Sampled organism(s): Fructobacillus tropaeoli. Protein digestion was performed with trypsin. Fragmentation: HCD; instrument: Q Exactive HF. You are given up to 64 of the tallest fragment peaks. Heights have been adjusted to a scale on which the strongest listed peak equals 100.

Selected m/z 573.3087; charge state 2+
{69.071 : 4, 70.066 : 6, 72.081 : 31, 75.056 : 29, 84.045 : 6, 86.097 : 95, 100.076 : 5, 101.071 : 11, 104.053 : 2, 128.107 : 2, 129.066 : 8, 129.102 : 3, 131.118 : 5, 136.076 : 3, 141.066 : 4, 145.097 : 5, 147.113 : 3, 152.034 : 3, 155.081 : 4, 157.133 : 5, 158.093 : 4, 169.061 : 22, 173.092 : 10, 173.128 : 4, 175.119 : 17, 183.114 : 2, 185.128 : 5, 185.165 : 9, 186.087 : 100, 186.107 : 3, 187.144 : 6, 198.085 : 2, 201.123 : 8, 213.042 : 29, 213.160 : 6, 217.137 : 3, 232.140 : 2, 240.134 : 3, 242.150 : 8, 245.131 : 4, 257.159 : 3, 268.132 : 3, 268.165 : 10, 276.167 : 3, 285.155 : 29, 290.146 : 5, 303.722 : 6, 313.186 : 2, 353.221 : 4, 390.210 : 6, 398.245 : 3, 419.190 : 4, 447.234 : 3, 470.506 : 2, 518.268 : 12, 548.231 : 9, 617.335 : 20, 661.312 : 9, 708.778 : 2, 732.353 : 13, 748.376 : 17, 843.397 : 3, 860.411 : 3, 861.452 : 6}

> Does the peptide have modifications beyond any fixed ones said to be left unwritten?
No.

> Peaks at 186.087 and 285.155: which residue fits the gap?
The step is 99.068; valine (V) has residue mass 99.068 and matches it.

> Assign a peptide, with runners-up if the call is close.
GQVLMVQNTR
Reliability: 99%

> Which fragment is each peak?
72.08 immonium V; 84.05 immonium Q-NH3; 86.10 immonium L/I; 101.07 immonium Q; 104.05 immonium M; 158.09 a2; 169.06 b2-NH3; 175.12 y1; 185.17 internal VL-CO; 186.09 b2; 213.16 internal VL; 217.14 internal LM-CO; 245.13 internal LM; 257.16 a3; 268.13 b3-NH3; 276.17 y2; 285.16 b3; 390.21 y3; 518.27 y4; 617.34 y5; 748.38 y6

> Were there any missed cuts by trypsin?
No, none.

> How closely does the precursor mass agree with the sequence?
The calculated value is m/z 573.3084, and the resulting error is +0.5 ppm.

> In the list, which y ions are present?
y1, y2, y3, y4, y5 and y6.